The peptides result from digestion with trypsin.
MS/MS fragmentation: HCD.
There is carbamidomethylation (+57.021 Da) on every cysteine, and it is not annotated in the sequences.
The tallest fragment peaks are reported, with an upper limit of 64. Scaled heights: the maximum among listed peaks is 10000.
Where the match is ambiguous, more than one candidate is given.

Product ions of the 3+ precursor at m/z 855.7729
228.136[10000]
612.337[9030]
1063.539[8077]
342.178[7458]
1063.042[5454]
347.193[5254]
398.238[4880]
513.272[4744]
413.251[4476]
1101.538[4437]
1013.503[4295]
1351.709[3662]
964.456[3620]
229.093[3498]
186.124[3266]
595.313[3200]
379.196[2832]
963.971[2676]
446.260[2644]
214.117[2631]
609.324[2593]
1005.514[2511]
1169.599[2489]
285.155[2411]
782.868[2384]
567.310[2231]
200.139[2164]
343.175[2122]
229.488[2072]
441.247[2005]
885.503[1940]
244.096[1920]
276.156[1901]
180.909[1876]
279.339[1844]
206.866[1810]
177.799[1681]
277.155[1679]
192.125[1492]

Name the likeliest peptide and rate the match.
LNNVVVNENFAHLSEYLYVAEK (confident, 99%)

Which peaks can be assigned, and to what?
y2 at 276.156, y3 at 347.193, y4 at 446.260, y5 at 609.324, y9 at 1101.538, y11 at 1351.709, y16^2+ at 963.971, y17^2+ at 1013.503, y18^2+ at 1063.042, y20^2+ at 1169.599, b2 at 228.136, b3 at 342.178, b4 at 441.247, a2 at 200.139, a4 at 413.251, internal NV-CO at 186.124, internal NV at 214.117, internal NN at 229.093, internal YL at 277.155, y18^2+ isotope at 1063.539

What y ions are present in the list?
y2, y3, y4, y5, y9, y11, y16, y17, y18 and y20.

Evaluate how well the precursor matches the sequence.
That is an error of +2.2 ppm, since the calculated m/z is 855.7710.

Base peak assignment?
m/z 228.136, ion b2, the first 2 residues (LN), charge 1+.